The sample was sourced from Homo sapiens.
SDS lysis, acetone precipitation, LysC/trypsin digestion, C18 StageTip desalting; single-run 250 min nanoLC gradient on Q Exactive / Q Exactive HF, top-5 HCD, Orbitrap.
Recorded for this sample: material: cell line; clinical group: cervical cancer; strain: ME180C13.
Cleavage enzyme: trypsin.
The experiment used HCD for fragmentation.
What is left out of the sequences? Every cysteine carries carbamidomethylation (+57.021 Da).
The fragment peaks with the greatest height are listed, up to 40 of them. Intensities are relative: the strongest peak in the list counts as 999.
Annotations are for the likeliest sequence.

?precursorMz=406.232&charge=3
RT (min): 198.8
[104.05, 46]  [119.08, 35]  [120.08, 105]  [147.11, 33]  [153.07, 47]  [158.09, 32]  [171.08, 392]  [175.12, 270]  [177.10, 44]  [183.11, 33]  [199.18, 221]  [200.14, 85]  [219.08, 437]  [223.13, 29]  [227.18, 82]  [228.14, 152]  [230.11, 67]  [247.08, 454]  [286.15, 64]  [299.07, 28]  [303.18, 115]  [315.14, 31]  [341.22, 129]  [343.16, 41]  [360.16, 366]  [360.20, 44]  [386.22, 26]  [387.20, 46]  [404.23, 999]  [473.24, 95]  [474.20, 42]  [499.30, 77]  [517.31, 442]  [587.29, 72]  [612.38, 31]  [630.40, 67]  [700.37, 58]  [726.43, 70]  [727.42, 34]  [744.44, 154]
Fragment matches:
  175.12 y1 +R
  303.18 y2 +Q
  404.23 y3 +T
  517.31 y4 +L
  630.40 y5 +I
  744.44 y6 +N
  247.08 b2 +DM
  360.16 b3 +L
  473.24 b4 +I
  587.29 b5 +N
  700.37 b6 +I
  158.09 y1-NH3
  286.15 y2-NH3
  386.22 y3-H2O
  387.20 y3-NH3
  499.30 y4-H2O
  612.38 y5-H2O
  726.43 y6-H2O
  727.42 y6-NH3
  219.08 a2
  199.18 internal LI-CO
  200.14 internal IN-CO
  227.18 internal LI
  228.14 internal IN
  230.11 internal TQ
  341.22 internal LIN
  104.05 immonium M
Shortlist:
* DMLINILTQR (confident)
Elemental formula: C52H93N15O16S
Theoretical neutral mass: 1215.6645 Da
Explained intensity: 84%
Bonds covered: 8 of 9
From protein: Annexin A10 (ANXA10, Q9UJ72)
Protein positions: 38-47
Species: Homo sapiens
Measured neutral mass: 1215.674 Da
Order taken from the database: D1-M2